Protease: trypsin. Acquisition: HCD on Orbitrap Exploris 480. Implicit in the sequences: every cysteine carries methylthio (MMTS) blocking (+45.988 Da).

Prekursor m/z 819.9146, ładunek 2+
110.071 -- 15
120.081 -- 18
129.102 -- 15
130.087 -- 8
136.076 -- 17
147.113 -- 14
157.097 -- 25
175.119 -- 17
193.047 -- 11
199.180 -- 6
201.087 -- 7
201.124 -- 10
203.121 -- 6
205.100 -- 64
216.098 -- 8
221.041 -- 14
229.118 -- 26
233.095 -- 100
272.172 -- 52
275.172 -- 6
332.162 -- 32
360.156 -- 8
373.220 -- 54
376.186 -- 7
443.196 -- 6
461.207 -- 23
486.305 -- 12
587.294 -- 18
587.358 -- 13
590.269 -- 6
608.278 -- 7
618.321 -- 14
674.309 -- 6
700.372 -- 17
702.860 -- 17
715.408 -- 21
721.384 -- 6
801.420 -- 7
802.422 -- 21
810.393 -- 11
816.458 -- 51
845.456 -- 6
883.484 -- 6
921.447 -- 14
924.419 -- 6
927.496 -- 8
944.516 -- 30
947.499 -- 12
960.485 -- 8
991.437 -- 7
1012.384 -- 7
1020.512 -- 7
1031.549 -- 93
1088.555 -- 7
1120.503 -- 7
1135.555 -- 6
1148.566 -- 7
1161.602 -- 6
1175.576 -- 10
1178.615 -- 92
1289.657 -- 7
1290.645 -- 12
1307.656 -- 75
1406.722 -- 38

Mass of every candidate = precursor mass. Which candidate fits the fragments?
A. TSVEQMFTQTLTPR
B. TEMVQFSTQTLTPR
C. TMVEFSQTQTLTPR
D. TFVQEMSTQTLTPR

The answer is C. Tally of matched b and y ions: 8 for A, 10 for B, 16 for C and 8 for D.

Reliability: secure, 99%
Identified fragments:
120.081 → imm. F
175.119 → y1
201.124 → VE-CO internal
205.100 → a2
216.098 → SQ internal
229.118 → VE internal
233.095 → b2
272.172 → y2
332.162 → b3
360.156 → MVE internal
373.220 → y3
376.186 → VEF internal
443.196 → b4-H2O
461.207 → b4
486.305 → y4
590.269 → b5-H2O
608.278 → b5
715.408 → y6
816.458 → y7
924.419 → b8
927.496 → y8-NH3
944.516 → y8
1031.549 → y9
1178.615 → y10
1289.657 → y11-H2O
1290.645 → y11-NH3
1307.656 → y11
1406.722 → y12